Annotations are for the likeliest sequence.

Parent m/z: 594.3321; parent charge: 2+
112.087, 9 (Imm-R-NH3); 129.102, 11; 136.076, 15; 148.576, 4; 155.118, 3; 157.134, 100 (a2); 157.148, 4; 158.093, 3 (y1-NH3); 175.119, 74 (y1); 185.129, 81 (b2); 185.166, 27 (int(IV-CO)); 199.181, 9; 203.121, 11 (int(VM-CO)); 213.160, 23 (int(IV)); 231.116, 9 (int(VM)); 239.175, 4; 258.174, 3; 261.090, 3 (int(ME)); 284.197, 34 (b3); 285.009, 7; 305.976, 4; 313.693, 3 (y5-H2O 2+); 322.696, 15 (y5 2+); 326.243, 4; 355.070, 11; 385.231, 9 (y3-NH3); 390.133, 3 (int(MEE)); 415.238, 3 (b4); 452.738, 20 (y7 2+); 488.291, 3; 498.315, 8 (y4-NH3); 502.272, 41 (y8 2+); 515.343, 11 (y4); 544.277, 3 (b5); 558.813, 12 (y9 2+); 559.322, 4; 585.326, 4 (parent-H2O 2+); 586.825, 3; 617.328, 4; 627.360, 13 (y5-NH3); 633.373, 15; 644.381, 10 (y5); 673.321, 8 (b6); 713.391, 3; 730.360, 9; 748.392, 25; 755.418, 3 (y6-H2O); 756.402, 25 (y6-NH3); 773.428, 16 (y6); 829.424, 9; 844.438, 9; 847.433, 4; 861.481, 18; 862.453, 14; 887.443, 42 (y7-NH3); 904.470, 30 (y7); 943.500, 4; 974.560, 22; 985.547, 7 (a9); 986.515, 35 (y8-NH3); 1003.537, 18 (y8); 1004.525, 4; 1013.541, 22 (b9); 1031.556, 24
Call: AIVMEEIARR (prob. 99%)
Theoretical neutral mass: 1186.6492 Da
Precursor mass error: +0.4 ppm
Bonds covered: 7 of 9
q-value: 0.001
From protein: Acyl-CoA dehydrogenase, short-chain specific (acdB, Q188I5)
Location: 68-77
Protein's organism: Clostridioides difficile
Measured neutral mass: 1186.650 Da
Order not fixed by the main ion series: I7-R9

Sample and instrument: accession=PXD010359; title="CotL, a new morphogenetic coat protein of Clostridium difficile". The biological source of the sample is Clostridioides difficile 630. Sample conditions: strain: 630; material: spores; extract: total spore proteins, urea 8 M. Protease for the digest: trypsin. Acquisition: HCD on Q Exactive HF.